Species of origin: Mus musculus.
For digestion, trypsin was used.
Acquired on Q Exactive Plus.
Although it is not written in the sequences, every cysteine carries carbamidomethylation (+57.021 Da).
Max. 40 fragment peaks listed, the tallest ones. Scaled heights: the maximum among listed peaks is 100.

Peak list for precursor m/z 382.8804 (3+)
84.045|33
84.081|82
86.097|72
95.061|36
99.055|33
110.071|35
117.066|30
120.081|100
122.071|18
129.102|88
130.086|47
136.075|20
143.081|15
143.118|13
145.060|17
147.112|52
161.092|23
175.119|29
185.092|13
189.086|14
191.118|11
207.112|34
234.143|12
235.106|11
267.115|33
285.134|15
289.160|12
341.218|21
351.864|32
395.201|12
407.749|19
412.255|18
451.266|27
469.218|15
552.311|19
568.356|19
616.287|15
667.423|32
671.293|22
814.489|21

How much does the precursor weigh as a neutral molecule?
By the relation M = (m/z − 1.00728) × 3, M is 1145.619 Da.

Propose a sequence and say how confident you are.
GSTSFVRPPAK
P(correct): 99%

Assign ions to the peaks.
K-NH3 immonium at 84.081 | a2 at 117.066 | F immonium at 120.081 | y1-H2O at 129.102 | y1-NH3 at 130.086 | b2 at 145.060 | y1 at 147.112 | y7++ at 407.749 | y4 at 412.255 | y8++ at 451.266 | y5 at 568.356 | y6 at 667.423 | y7 at 814.489

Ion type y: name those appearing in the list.
y1, y4, y5, y6, y7 and y8.

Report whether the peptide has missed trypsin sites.
No.

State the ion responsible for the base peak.
Ion: F immonium. m/z: 120.081. Corresponds to the immonium ion of phenylalanine.